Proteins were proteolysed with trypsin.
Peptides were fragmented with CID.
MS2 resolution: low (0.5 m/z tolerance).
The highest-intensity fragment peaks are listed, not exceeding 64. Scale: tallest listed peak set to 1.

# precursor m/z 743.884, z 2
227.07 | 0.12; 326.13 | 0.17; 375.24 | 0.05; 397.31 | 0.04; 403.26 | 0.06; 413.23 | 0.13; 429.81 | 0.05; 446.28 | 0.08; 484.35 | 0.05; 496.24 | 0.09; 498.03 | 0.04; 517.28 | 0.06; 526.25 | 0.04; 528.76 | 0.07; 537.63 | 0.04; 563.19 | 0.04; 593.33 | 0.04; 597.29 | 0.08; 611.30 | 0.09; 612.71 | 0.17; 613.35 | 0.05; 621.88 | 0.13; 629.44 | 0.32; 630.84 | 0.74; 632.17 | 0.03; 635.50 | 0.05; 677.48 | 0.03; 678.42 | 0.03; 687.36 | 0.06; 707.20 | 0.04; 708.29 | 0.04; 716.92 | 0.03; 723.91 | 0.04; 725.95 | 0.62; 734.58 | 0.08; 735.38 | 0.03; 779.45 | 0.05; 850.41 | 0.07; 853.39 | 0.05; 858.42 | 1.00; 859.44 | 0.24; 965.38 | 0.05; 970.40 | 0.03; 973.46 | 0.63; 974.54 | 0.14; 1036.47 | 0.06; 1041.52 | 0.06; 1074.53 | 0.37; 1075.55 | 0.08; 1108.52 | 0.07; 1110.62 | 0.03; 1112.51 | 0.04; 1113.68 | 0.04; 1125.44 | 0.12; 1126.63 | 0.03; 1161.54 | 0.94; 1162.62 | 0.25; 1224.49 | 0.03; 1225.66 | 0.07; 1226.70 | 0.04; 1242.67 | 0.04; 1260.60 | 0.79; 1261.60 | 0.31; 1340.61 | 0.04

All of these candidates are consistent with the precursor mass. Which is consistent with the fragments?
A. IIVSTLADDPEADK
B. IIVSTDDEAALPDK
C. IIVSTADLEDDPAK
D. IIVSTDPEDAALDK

The answer is D. Number of matched b and y ions: 12 for A, 15 for B, 12 for C and 23 for D.

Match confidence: 0.99
Explained peaks:
y8 858.42
y11 1161.54
y12 1260.60
y12++ 630.84
y9 973.46
y10 1074.53
b6 629.44
y12 isotope 1261.60
y11 isotope 1162.62
y8 isotope 859.44
b3 326.13
y9 isotope 974.54
b4 413.23
y12-H2O++ 621.88
b2 227.07
b6-H2O 611.30
b5-H2O 496.24
y4 446.28
y10 isotope 1075.55
b12 1225.66
b10 1041.52
y5 517.28
y13++ 687.36
y3 375.24
y8++ 429.81
b12 isotope 1226.70
b11 1112.51
y12-H2O 1242.67
b13 1340.61
b9 970.40